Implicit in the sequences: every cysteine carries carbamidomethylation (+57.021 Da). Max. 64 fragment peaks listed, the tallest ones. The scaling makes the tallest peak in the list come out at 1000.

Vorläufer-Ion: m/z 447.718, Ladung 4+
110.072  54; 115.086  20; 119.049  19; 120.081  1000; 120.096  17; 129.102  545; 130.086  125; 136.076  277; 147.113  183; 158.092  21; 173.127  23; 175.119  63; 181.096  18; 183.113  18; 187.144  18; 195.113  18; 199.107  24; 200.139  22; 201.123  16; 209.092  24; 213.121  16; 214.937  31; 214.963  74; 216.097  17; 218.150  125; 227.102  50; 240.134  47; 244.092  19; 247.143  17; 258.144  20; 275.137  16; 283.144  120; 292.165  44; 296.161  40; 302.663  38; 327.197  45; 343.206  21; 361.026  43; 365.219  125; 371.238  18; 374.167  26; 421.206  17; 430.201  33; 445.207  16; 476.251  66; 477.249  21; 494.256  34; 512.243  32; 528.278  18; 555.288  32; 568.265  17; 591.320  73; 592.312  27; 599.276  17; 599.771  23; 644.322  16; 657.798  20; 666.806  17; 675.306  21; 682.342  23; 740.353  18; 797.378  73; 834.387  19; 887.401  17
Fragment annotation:
147.113 → y1
218.150 → y2
365.219 → y3
183.113 → y3++
494.256 → y4
591.320 → y5
296.161 → y5++
834.387 → y7
675.306 → y11++
568.265 → b4
599.276 → b9++
129.102 → y1-H2O
130.086 → y1-NH3
200.139 → y2-H2O
201.123 → y2-NH3
476.251 → y4-H2O
666.806 → y11-NH3++
283.144 → a2
199.107 → internal EP-CO
209.092 → internal EP-H2O
216.097 → internal NE-CO
227.102 → internal EP
240.134 → internal KE-H2O
244.092 → internal NE
258.144 → internal KE
292.165 → internal YK
421.206 → internal YKE
445.207 → internal PEFA
120.081 → F immonium
136.076 → Y immonium
Match: FYKEEEKNEPEFAK [very high]
Modified residues: none; Chemical formula: C82H118N18O27; Calculated monoisotopic mass: 1786.8414 Da; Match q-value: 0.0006; Order not shown by the fragments: F1-K3, E5-K7, N8-E9

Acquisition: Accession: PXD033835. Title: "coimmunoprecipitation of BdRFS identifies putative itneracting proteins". Species: Brachypodium distachyon. The sample: material: leaf; health: healthy; extract: co-immunoprecipitation eluate, in-gel trypsin digest. Proteins were cut into peptides with trypsin. Instrument and fragmentation method: Q Exactive HF, HCD.